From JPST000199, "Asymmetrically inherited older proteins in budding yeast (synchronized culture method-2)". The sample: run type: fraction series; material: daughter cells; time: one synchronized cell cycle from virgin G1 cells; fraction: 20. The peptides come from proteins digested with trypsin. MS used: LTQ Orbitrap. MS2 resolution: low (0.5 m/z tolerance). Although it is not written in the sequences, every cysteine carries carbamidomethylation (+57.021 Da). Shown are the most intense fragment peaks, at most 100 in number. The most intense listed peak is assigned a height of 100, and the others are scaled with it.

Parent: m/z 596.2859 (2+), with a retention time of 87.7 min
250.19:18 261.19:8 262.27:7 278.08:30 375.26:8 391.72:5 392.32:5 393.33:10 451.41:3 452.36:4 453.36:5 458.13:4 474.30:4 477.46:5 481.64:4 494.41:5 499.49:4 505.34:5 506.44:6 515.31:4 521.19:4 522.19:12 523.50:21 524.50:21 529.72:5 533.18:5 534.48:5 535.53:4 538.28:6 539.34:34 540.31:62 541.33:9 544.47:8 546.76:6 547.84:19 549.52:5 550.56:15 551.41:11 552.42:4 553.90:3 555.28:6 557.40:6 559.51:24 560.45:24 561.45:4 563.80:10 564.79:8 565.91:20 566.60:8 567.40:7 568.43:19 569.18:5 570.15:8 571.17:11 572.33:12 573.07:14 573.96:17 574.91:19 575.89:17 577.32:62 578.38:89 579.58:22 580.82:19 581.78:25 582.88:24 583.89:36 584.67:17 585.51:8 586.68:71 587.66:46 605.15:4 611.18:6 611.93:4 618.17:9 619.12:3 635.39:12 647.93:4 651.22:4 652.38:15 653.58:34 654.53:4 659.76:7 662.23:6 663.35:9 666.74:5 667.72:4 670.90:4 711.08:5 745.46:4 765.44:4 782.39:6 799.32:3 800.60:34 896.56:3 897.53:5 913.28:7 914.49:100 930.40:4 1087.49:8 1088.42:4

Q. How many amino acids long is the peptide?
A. The peptide is 9 residues long.

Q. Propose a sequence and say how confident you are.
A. NYNFIFMSR
Probability correct: 99%

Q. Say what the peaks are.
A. 250.19 [a2], 261.19 [b2-17], 278.08 [b2], 392.32 [b3], 393.33 [y3], 521.19 [b4-18], 522.19 [b4-17 or y4-18], 539.34 [b4], 540.31 [y4], 541.33 [y4 isotope], 635.39 [b5-17 or y5-18], 652.38 [b5], 653.58 [y5], 654.53 [y5 isotope], 799.32 [b6], 800.60 [y6], 896.56 [y7-18], 897.53 [y7-17], 914.49 [y7], 930.40 [b7]